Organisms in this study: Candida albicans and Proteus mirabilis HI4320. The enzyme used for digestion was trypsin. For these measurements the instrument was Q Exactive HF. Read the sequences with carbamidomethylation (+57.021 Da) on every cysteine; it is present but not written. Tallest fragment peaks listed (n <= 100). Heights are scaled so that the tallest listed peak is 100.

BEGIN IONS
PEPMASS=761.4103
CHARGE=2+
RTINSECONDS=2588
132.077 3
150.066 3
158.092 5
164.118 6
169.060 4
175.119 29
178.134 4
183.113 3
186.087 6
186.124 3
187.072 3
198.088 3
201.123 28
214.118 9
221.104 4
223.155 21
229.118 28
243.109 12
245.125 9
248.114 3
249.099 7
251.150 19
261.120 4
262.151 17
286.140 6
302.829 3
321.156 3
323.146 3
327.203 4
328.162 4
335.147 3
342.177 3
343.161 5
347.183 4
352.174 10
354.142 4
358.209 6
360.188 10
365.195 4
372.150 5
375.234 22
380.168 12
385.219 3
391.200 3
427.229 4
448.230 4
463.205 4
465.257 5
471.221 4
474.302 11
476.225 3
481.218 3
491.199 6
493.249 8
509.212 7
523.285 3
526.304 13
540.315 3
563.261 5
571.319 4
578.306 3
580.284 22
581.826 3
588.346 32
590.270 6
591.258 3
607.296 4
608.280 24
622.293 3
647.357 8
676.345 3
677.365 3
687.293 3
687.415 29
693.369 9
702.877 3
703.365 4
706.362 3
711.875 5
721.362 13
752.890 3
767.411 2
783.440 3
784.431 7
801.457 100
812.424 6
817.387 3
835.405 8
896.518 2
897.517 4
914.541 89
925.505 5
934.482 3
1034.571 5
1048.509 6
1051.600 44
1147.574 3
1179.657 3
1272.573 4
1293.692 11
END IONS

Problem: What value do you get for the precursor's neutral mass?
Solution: 1520.806 Da, i.e. (m/z − 1.00728) × 2.

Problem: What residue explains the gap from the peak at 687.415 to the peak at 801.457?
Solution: The residue matching the gap of 114.042 is asparagine (N), residue mass 114.043.

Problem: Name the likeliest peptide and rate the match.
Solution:
1) VEGGQHLNVNVLSR (99%)

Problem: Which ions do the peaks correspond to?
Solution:
mz,ion
175.12,y1
262.15,y2
375.23,y3
474.30,y4
588.35,y5
687.42,y6
801.46,y7
914.54,y8
1051.60,y9
526.30,y9²⁺
1179.66,y10
1293.69,y12
647.36,y12²⁺
711.88,y13²⁺
229.12,b2
286.14,b3
343.16,b4
471.22,b5
608.28,b6
721.36,b7
835.41,b8
934.48,b9
1048.51,b10
1147.57,b11
158.09,y1-NH3
245.13,y2-NH3
358.21,y3-NH3
571.32,y5-NH3
783.44,y7-H2O
784.43,y7-NH3
897.52,y8-NH3
1034.57,y9-NH3
702.88,y13-H2O²⁺
590.27,b6-H2O
817.39,b8-H2O
201.12,a2
580.28,a6
693.37,a7
752.89,prec-NH3²⁺
169.06,internal-EG-H2O
186.09,internal-GQ
186.12,internal-NV-CO
187.07,internal-EG
214.12,internal-NV
223.16,internal-HL-CO
243.11,internal-GGQ
251.15,internal-HL
323.15,internal-GQH
327.20,internal-LNV
328.16,internal-NVN
365.20,internal-HLN
372.15,internal-EGGQ
380.17,internal-GGQH
427.23,internal-NVNV
493.25,internal-QHLN

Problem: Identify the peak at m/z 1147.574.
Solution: m/z 1147.574 corresponds to b11, i.e. the first 11 residues (VEGGQHLNVNV), charge 1+.

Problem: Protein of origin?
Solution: Autonomous glycyl radical cofactor (grcA, B4F057, Proteus mirabilis), residues 67 to 80.

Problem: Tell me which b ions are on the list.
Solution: b2, b3, b4, b5, b6, b7, b8, b9, b10 and b11.

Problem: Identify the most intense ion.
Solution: m/z 801.457 is identified as y7, representing the last 7 residues (NVNVLSR), charge 1+.